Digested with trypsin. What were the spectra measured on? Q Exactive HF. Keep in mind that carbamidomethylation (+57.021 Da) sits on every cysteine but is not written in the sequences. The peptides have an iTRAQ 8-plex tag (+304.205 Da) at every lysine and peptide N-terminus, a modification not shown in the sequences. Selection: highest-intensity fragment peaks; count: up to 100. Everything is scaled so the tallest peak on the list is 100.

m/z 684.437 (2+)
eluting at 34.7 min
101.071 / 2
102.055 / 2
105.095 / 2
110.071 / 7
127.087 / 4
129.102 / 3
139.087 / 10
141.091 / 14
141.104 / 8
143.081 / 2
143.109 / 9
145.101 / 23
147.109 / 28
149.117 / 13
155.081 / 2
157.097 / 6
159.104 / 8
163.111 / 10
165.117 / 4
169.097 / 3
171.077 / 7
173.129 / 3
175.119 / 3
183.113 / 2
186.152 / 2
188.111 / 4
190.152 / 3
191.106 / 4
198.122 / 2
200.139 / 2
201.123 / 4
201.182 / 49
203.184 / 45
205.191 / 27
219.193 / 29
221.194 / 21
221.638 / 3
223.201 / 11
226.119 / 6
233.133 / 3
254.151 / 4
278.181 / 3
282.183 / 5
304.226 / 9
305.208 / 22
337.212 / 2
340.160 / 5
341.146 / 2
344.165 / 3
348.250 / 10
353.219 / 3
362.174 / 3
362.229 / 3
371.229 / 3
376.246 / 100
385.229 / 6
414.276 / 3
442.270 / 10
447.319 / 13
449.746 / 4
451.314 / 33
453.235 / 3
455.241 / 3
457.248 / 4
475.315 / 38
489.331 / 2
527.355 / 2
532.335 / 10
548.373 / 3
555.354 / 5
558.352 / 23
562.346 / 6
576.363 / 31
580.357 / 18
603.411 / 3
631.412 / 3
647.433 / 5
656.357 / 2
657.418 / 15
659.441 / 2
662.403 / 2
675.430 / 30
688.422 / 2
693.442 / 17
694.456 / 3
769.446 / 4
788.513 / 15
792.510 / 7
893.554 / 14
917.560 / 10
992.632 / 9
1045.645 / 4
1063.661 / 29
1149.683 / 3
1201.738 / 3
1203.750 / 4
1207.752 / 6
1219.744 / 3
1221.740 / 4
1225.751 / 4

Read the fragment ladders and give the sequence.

From precursor m/z 684.437 and charge 2+, the neutral mass comes to 1366.859 Da.

y series | from C-terminus | start H2O + H+ (19.018):
y1 451.314: +432.296 = K(+304.21)
y2 580.357: +129.043 = E
y3 693.442: +113.085 = L/I
y4 792.510: +99.068 = V
y5 893.554: +101.044 = T
y6 992.632: +99.078 = V
MH+ - last y ion: 375.23 = A with the terminal +304.21

Series: b; read from: N-terminus; start: a proton (1.007):
b1 376.246: +375.239 = A with the terminal +304.21
b2 475.315: +99.069 = V
b3 576.363: +101.048 = T
b4 675.430: +99.067 = V
b5 788.513: +113.083 = L/I
b6 917.560: +129.047 = E
From the end of the b ladder to the whole peptide (MH+, less water): 432.30 = K(+304.21)

It matches AVTVIEK, which is 1366.865 Da by calculation. Caveat: nothing in these steps tells L from I.

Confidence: firm
Fragment assignments: 102.055 = Imm-E | 305.208 = whole tag | 348.250 = a1 | 376.246 = b1 | 447.319 = a2 | 451.314 = y1 | 475.315 = b2 | 548.373 = a3 | 558.352 = b3-H2O | 562.346 = y2-H2O | 576.363 = b3 | 580.357 = y2 | 647.433 = a4 | 657.418 = b4-H2O | 675.430 = b4 | 693.442 = y3 | 788.513 = b5 | 792.510 = y4 | 893.554 = y5 | 917.560 = b6 | 992.632 = y6